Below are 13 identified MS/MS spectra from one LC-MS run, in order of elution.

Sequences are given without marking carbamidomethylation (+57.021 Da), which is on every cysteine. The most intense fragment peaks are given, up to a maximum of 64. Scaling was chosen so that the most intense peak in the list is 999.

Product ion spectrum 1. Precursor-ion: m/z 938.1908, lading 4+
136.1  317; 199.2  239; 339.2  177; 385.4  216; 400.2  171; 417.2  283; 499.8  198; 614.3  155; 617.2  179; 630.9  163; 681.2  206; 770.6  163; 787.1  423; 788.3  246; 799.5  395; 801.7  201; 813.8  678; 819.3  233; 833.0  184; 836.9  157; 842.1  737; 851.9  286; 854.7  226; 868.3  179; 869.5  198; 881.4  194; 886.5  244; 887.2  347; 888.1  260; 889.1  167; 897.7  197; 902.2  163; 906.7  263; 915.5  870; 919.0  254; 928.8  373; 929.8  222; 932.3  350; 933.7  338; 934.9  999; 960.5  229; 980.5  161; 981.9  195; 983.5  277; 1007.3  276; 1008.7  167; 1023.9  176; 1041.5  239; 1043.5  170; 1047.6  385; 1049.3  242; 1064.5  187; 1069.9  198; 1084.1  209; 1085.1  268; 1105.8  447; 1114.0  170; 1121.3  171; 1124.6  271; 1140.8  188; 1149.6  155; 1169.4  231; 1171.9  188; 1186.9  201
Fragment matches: 417.2 y3+, 787.1 y6+, 1007.3 y8+, 1064.5 y9+, 614.3 y10++, 630.9 b10++, 1023.9 b16++, 1105.8 b17++, 1169.4 b18++, 842.1 b20+++, 400.2 y3-NH3+, 932.3 y7-H2O+, 933.7 precursor-H2O++++, 136.1 imm Y
Best candidate: LLQQQHQQQQQQQHHQYQQGYGGYNQQQNR - 0.90
Formula: C157H233N57O52 | Mass error: +0.0 ppm | Share of listed intensity explained: 25% | Neutral mass: 3748.734 Da

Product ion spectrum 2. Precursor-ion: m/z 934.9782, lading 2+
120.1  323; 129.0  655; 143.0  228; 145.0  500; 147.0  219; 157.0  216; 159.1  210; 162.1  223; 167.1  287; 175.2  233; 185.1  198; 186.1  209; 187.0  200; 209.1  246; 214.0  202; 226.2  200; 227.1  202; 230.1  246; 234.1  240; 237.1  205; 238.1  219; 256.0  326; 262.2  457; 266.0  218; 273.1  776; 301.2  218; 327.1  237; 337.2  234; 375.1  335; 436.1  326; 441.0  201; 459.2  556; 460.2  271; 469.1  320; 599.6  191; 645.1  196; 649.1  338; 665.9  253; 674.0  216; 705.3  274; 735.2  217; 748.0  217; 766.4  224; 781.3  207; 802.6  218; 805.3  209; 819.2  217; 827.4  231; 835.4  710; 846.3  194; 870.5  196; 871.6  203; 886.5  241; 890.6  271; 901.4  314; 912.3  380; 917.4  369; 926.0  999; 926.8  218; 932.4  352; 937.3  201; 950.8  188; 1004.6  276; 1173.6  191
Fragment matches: 147.0 y1+, 262.2 y2+, 705.3 y7+, 819.2 y8+, 932.4 y9+, 1173.6 y11+, 835.4 y15++, 337.2 b3+, 436.1 b4+, 937.3 b8+, 469.1 b8++, 129.0 y1-H2O+, 781.3 a7+, 926.0 precursor-H2O++
Best candidate: KAHVMEIQLNGGSIEDK - 0.98
Formula: C79H133N23O27S | Mass error: -2.3 ppm | Share of listed intensity explained: 29% | Neutral mass: 1867.942 Da

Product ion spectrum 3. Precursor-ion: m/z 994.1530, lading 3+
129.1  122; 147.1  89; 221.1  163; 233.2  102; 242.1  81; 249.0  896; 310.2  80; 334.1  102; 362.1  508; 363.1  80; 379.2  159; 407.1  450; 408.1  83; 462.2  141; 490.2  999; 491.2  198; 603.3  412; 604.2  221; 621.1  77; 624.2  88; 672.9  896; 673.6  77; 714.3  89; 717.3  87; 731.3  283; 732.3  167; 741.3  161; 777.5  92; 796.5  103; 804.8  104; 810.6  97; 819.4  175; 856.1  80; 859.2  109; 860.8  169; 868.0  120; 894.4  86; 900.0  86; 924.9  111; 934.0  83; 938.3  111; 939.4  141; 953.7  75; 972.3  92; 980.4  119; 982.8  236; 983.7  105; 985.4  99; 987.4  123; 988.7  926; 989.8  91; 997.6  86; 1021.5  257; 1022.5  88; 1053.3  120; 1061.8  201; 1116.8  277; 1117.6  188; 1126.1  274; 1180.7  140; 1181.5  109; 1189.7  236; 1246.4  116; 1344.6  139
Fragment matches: 147.1 y1+, 310.2 y2+, 407.1 y3+, 777.5 y7+, 1021.5 y9+, 624.2 y11++, 1344.6 y12+, 672.9 y12++, 997.6 y17++, 1061.8 y18++, 1189.7 y20++, 249.0 b2+, 362.1 b3+, 490.2 b4+, 603.3 b5+, 731.3 b6+, 987.4 b8+, 819.4 b13++, 980.4 b16++, 129.1 y1-H2O+, 796.5 y14-H2O++, 714.3 b6-NH3+, 221.1 a2+, 334.1 a3+, 462.2 a4+, 741.3 y13++ or b12-H2O++, 363.1 b3+ 13C, 408.1 y3+ 13C, 491.2 b4+ 13C, 732.3 b6+ 13C, 1022.5 y9+ 13C
Best candidate: (pyro)-QHLQLQQQQQQQHPPEPFGGQQPYK - 0.99
Formula: C132H194N40O40 | Mass error: -0.1 ppm | Share of listed intensity explained: 61% | Neutral mass: 2979.437 Da

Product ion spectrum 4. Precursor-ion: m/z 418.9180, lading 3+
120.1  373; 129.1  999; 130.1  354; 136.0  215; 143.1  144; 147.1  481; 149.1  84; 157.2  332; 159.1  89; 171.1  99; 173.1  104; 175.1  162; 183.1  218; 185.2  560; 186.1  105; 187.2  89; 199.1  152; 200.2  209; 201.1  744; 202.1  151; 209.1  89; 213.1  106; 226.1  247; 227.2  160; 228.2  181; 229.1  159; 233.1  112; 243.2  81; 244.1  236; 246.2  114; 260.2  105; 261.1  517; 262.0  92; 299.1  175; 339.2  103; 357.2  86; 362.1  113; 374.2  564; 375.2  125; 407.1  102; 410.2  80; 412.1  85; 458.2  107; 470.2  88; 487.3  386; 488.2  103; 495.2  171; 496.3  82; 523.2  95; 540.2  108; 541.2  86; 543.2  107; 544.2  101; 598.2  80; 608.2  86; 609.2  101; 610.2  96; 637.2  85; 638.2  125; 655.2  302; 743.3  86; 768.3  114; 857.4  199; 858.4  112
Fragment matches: 147.1 y1+, 261.1 y2+, 374.2 y3+, 487.3 y4+, 357.2 b3+, 655.2 b6+, 768.3 b7+, 129.1 y1-H2O+, 470.2 y4-NH3+, 339.2 b3-H2O+, 523.2 b5-H2O+, 201.1 a2+, 244.1 y4++ or y2-NH3+, 375.2 y3+ 13C, 488.2 y4+ 13C
Best candidate: DLKPSNLLLNK - 0.99
Formula: C56H99N15O17 | Mass error: -1.7 ppm | Share of listed intensity explained: 41% | Neutral mass: 1253.732 Da

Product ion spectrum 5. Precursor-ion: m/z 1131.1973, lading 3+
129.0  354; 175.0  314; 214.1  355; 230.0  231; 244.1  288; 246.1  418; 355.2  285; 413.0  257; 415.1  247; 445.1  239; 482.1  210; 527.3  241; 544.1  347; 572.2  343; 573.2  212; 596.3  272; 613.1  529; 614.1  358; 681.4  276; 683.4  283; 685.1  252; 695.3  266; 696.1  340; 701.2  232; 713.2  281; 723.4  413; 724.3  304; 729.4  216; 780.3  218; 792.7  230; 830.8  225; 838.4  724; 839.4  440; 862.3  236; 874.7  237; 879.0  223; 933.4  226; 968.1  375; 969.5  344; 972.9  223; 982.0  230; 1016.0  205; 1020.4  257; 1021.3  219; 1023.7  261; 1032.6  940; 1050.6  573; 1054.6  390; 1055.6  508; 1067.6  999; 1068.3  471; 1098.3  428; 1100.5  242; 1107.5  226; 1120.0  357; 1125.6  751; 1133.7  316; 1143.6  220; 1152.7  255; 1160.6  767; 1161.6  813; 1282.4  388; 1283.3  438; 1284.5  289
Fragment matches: 175.0 y1+, 246.1 y2+, 572.2 y4+, 701.2 y5+, 838.4 y6+, 1050.6 y8+, 681.4 y11++, 1067.6 y19++, 1160.6 y20++, 1282.4 y22++, 1098.3 y29+++, 214.1 b2+, 415.1 b4+, 544.1 b5+, 1016.0 b19++, 683.4 y5-H2O+, 933.4 y7-H2O+, 527.3 b5-NH3+, 713.2 b7-NH3+, 839.4 y6+ 13C
Best candidate: VNSNESVVGWWATGNDVTNHSSVIHEYYAR - 0.90
Formula: C149H215N43O49 | Mass error: +1.4 ppm | Share of listed intensity explained: 36% | Neutral mass: 3390.570 Da

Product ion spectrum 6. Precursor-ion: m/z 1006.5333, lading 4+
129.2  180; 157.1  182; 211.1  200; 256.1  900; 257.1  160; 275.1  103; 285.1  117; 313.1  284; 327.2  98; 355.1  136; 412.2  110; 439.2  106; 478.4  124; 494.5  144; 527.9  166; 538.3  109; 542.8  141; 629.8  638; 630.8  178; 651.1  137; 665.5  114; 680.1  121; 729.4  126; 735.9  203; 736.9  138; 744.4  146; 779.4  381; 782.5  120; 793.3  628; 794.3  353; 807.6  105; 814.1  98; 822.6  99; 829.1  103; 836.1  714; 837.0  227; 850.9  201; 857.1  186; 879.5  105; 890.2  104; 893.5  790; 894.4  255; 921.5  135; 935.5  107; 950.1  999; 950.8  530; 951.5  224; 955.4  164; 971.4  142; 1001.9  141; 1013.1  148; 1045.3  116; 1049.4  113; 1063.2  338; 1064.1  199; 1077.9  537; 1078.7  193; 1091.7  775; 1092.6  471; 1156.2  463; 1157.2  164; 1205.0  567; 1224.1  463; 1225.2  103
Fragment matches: 275.1 y3+, 971.4 y11+, 629.8 y13++, 735.9 y15++, 779.4 y16++, 836.1 y17++, 893.5 y18++, 1091.7 y22++, 1156.2 y23++, 1013.1 y29+++, 1077.9 y31+++, 1205.0 y34+++, 157.1 b2+, 256.1 b3+, 355.1 b4+, 412.2 b5+, 494.5 b10++, 542.8 b11++, 857.1 b16++, 921.5 b17++, 744.4 y9-NH3+, 129.2 a2+ or y1-H2O+, 793.3 b8+ or b15++, 950.1 y19++ or b18++, 1063.2 y21++ or b20++
Best candidate: GVVVGPQRPPPPQFQQEGILIDISPDMRPIAEAGTGGAK - 0.99
Formula: C178H288N50O54S | Mass error: -0.2 ppm | Share of listed intensity explained: 58% | Neutral mass: 4022.104 Da

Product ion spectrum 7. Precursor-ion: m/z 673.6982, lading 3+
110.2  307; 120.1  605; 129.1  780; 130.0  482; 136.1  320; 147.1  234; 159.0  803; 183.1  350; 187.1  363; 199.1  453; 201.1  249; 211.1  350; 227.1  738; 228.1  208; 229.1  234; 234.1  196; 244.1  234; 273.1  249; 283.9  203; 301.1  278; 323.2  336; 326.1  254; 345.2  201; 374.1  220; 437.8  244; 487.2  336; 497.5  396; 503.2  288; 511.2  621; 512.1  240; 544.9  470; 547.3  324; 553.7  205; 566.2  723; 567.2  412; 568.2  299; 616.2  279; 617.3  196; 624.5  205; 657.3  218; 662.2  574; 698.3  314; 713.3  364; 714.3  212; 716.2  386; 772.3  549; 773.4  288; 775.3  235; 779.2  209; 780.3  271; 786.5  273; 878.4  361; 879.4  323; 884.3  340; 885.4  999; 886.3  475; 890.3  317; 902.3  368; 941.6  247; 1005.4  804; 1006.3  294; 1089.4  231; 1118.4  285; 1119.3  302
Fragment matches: 503.2 y5+, 616.2 y6+, 772.3 y8+, 885.4 y9+, 941.6 y17++, 301.1 b2+, 657.3 b5+, 884.3 b7+, 624.5 b10++, 244.1 y2-H2O+, 273.1 a2+, 511.2 b8++ or b4-H2O+, 136.1 imm Y, 773.4 y8+ 13C, 886.3 y9+ 13C
Best candidate: HYLDQLNHILGVLGSPSR - 0.99
Formula: C90H143N27O26 | Mass error: +1.5 ppm | Share of listed intensity explained: 24% | Neutral mass: 2018.073 Da

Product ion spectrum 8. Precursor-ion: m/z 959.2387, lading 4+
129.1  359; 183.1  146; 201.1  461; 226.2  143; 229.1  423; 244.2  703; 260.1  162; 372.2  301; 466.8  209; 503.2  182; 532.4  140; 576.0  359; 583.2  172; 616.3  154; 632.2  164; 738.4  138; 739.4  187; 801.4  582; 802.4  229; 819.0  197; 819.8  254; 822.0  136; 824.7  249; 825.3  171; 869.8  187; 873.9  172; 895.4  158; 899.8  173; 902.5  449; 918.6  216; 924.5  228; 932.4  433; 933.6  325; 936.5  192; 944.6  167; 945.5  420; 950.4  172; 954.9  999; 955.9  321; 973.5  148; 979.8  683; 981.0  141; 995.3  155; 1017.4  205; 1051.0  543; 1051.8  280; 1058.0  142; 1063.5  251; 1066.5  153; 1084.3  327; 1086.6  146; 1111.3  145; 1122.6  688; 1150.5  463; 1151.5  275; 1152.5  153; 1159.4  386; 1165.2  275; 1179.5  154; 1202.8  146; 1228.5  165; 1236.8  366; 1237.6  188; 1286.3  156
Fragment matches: 244.2 y2+, 372.2 y3+, 503.2 y4+, 616.3 y5+, 801.4 y7+, 932.4 y8+, 466.8 y8++, 1063.5 y9+, 532.4 y9++, 1228.5 y23++, 979.8 y27+++, 1165.2 y32+++, 1202.8 y33+++, 229.1 b2+, 945.5 b17++, 1058.0 b19++, 1236.8 b23++, 1111.3 b31+++, 129.1 y1-H2O+, 226.2 y2-H2O+, 936.5 b17-H2O++, 201.1 a2+, 576.0 b10++ or y10++, 632.2 b11++ or y11++, 739.4 b13++ or y13++, 924.5 y17++ or b26+++, 1017.4 b9-H2O+ or y28+++, 1051.0 y19++ or y29+++, 1086.6 y20++ or b20++, 1122.6 y31+++ or a10+, 1150.5 y10+ or b10+, 1179.5 y22++ or b22++, 1286.3 y24++ or b24++, 954.9 precursor-H2O++++, 802.4 y7+ 13C
Best candidate: EVIQDVTLHDLDVANARPQGGQDVLSMMGQLMKPK - 0.99
Formula: C163H273N47O53S3 | Mass error: -0.4 ppm | Share of listed intensity explained: 65% | Neutral mass: 3832.926 Da

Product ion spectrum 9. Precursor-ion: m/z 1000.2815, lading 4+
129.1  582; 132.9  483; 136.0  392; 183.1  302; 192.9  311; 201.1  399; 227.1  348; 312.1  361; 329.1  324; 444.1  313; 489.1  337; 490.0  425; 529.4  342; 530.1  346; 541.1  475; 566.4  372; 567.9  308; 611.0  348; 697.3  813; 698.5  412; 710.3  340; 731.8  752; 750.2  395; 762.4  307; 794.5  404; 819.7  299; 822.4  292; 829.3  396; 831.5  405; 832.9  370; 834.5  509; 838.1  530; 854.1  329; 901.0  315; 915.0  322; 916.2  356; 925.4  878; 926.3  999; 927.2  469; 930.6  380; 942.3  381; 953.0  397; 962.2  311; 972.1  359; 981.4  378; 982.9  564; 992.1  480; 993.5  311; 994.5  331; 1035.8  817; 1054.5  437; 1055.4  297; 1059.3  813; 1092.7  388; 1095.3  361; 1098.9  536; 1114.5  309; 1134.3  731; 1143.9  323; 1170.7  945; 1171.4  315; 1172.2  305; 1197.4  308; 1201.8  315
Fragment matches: 697.3 y7+, 925.4 y9+, 1054.5 y10+, 490.0 b4+, 1059.3 b10+, 698.5 y7+ 13C, 1055.4 y10+ 13C
Best candidate: ESLCPSNASLLKPDALTMPGLKPPAELLEPMPAPATIK - 0.90
Formula: C178H297N43O54S3 | Mass error: -0.2 ppm | Share of listed intensity explained: 15% | Neutral mass: 3997.097 Da

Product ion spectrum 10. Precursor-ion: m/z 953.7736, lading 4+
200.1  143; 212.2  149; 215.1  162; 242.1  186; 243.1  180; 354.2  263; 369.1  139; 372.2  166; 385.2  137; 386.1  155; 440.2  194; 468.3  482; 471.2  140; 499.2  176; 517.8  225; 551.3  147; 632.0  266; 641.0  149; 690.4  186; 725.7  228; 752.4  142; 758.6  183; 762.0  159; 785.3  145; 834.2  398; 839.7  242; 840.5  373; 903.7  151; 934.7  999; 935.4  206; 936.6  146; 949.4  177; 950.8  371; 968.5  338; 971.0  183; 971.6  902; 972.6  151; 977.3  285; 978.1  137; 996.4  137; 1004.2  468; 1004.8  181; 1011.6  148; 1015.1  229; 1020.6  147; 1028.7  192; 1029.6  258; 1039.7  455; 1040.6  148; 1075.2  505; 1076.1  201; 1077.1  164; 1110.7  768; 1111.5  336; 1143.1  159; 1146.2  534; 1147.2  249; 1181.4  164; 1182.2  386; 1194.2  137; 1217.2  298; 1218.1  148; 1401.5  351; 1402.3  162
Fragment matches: 968.5 y17++, 1004.2 y18++, 1039.7 y19++, 1075.2 y20++, 1110.7 y21++, 1146.2 y22++, 1217.2 y24++, 1401.5 y28++, 934.7 y28+++, 977.3 y29+++, 1015.1 y30+++, 1143.1 y34+++, 215.1 b2+, 386.1 b4+, 499.2 b5+, 1011.6 b10+, 903.7 b20++, 369.1 b4-NH3+, 752.4 b8-H2O+, 1029.6 b23-H2O++, 949.4 precursor-H2O++++
Best candidate: LTGNLASLIQPTAVAAAAAAAAQAQERPKPLILDDEGR - 0.90
Formula: C165H279N49O54 | Mass error: +1.6 ppm | Share of listed intensity explained: 42% | Neutral mass: 3811.065 Da

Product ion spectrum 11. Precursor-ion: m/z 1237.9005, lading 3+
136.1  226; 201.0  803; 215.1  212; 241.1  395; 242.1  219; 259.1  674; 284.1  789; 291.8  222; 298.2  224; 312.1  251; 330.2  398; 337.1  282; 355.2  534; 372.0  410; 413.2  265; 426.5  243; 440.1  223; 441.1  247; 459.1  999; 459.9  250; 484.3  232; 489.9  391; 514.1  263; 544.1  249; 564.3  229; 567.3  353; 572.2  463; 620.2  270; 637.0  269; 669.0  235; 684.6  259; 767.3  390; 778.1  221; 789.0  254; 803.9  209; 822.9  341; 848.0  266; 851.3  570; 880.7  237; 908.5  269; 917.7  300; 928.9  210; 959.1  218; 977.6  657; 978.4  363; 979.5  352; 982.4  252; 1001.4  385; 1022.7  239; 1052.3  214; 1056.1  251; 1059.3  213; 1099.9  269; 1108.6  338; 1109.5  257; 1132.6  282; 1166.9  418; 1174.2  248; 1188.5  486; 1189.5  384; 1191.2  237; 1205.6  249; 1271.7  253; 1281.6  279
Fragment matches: 284.1 y2+, 355.2 y3+, 567.3 y5+, 767.3 y7+, 880.7 y8+, 977.6 y9+, 1108.6 y10+, 1132.6 y20++, 1271.7 y22++, 848.0 y22+++, 201.0 b2+, 330.2 b3+, 459.1 b4+, 572.2 b5+, 337.1 y3-H2O+, 312.1 b3-H2O+, 441.1 b4-H2O+, 982.4 b10-H2O+, 136.1 imm Y, 459.9 b4+ 13C, 1109.5 y10+ 13C
Best candidate: AEEEIGAGDQGIMFGYATDETEECMPLTVVLAHK - 0.90
Formula: C159H247N39O57S3 | Mass error: +0.2 ppm | Share of listed intensity explained: 40% | Neutral mass: 3710.680 Da

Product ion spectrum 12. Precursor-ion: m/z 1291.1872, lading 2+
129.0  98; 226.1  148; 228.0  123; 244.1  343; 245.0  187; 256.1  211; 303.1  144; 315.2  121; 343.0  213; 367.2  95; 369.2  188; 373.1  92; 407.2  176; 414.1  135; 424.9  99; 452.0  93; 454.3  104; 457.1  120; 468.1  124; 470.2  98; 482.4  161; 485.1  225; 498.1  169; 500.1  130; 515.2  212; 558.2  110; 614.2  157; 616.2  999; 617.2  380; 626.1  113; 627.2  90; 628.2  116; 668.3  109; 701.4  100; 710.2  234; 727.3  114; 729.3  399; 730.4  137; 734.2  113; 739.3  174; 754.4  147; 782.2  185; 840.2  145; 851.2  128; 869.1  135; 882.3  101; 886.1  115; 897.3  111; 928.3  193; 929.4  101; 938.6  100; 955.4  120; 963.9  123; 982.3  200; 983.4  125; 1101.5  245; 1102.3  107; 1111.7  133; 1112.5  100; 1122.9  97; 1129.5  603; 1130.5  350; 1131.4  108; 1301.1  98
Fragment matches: 303.1 y2+, 616.2 y5+, 729.3 y6+, 928.3 y8+, 256.1 b3+, 369.2 b4+, 500.1 b5+, 628.2 b6+, 727.3 b7+, 414.1 y3-H2O+, 710.2 b7-NH3+, 228.0 a3+, 617.2 y5+ 13C, 730.4 y6+ 13C, 929.4 y8+ 13C
Best candidate: AALIMQVLQLSDEQIAQLPSEQR - 0.90
Formula: C111H189N31O37S | Mass error: +0.7 ppm | Share of listed intensity explained: 33% | Neutral mass: 2580.360 Da

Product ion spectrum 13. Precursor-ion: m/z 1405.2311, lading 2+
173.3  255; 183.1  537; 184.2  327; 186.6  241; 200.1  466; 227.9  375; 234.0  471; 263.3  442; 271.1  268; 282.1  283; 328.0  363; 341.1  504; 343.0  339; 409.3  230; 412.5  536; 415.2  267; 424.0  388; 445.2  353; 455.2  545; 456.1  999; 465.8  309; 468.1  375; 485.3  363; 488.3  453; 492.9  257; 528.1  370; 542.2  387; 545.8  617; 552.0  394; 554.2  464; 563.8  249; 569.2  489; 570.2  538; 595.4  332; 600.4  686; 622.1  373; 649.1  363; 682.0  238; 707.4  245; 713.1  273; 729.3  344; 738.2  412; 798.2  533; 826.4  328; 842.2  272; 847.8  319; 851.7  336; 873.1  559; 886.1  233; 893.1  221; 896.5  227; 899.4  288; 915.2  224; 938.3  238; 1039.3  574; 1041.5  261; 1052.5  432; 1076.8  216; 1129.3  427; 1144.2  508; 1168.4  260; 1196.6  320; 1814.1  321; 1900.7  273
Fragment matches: 485.3 y4+, 600.4 y5+, 873.1 y8+, 915.2 y16++, 227.9 b2+, 341.1 b3+, 456.1 b4+, 569.2 b5+, 1168.4 y21-H2O++, 893.1 b8-NH3+, 200.1 a2+, 682.0 b6+ or y6-NH3+
Best candidate: NLIDLIDLAPDLCEDLLSSVDQPLK - 0.90
Formula: C123H205N29O43S | Mass error: +0.3 ppm | Share of listed intensity explained: 22% | Neutral mass: 2808.448 Da

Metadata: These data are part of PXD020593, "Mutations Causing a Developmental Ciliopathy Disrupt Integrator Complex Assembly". Species listed for the study: Drosophila melanogaster and Homo sapiens. The study identifies INTS13 germline variants in families with an oral-facial-digital ciliopathy and tests how they affect Integrator complex assembly. These runs are affinity pull-downs from nuclear extracts of S2 cells expressing tagged wild-type INTS13, the two patient-derived INTS13 variants, or INTS15, compared with control pull-downs, to identify co-purifying Integrator subunits. The sample: strain: S2. Digest: trypsin. The spectra were recorded on Orbitrap Fusion. Expect fragment mass errors of up to 0.5 m/z.